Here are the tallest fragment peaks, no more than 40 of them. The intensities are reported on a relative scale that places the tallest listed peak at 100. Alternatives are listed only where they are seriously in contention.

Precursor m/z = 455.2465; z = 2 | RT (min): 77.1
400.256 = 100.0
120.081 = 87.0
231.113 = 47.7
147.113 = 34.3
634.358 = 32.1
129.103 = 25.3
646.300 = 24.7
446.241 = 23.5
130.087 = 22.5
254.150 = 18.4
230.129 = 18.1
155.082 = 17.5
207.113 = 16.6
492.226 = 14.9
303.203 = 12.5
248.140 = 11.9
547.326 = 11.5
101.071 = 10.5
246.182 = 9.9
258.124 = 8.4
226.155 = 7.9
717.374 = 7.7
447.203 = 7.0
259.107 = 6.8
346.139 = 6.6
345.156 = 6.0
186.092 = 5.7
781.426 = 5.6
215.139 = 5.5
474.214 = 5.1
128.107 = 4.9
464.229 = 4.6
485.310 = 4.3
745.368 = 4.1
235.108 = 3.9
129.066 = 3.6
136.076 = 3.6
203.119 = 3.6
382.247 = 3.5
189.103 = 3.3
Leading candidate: QFSFPGVK, 99%
PTMs: none
Monoisotopic mass: 908.4756 Da
Matched intensity: 80%
Bonds covered: 7 of 7
Peaks accounted for:
  101.071 a1
  120.081 imm(F)
  129.103 y1-H2O
  130.087 y1-NH3
  147.113 y1
  155.082 internal-PG
  207.113 internal-FS-CO
  235.108 internal-FS
  246.182 y2
  248.140 a2
  254.150 internal-PGV
  258.124 b2-H2O
  259.107 b2-NH3
  303.203 y3
  345.156 b3-H2O
  346.139 b3-NH3
  382.247 y4-H2O
  400.256 y4
  446.241 prec-H2O^2
  492.226 b4-H2O
  547.326 y5
  634.358 y6
  646.300 b6-H2O
  745.368 b7-H2O
  781.426 y7

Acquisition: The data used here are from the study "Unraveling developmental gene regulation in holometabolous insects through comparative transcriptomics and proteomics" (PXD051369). Taxonomy: Bombyx mori. Protein cleavage by trypsin. MS/MS on Orbitrap Exploris 480, fragmentation by HCD.